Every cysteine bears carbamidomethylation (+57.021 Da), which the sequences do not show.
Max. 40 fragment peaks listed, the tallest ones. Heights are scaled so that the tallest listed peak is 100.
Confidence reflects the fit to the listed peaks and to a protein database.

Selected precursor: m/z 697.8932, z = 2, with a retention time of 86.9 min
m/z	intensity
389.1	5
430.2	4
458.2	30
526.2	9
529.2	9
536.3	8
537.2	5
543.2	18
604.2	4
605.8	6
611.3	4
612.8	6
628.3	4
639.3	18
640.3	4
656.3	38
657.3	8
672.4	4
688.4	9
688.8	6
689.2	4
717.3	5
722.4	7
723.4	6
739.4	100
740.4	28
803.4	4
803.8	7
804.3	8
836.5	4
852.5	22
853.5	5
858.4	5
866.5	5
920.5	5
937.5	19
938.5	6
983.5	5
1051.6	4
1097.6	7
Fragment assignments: 739.4 y7+, 656.3 b6+, 458.2 y4+, 740.4 y7+ isotope, 852.5 y8+, 937.5 b9+, 543.2 b5+, 639.3 b6-NH3+, 526.2 b5-NH3+, 529.2 y5+, 657.3 b6+ isotope, 1097.6 y10+, 722.4 y7-NH3+, 688.8 precursor-H2O++, 938.5 b9+ isotope, 605.8 y11++, 853.5 y8+ isotope, 920.5 b9-NH3+, 866.5 b8+, 983.5 y9+, 628.3 a6+, 640.3 b6-NH3+ isotope
Call: ALINMLPLAPGER
P(correct): 99%
Other candidates: none found
Calculated monoisotopic mass: 1393.7752 Da
Error: -2.4 ppm
Intensity explained: 79%
Cleavages seen: 7 of 12
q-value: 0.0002
Measured neutral mass: 1393.772 Da
Residues the ladder does not order: A1-L2, P7-L8, P10-R13

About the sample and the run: The sample under study is from Rhizobium cf. leguminosarum. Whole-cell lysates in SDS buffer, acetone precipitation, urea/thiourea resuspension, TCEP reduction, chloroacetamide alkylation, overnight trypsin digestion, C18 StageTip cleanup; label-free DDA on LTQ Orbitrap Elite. Conditions of this sample: material: whole cell lysate; treatment: sulfoquinovose. enzyme=trypsin. The instrument was LTQ Orbitrap Elite, and the fragmentation method was CID. Expect fragment mass errors of up to 0.5 m/z.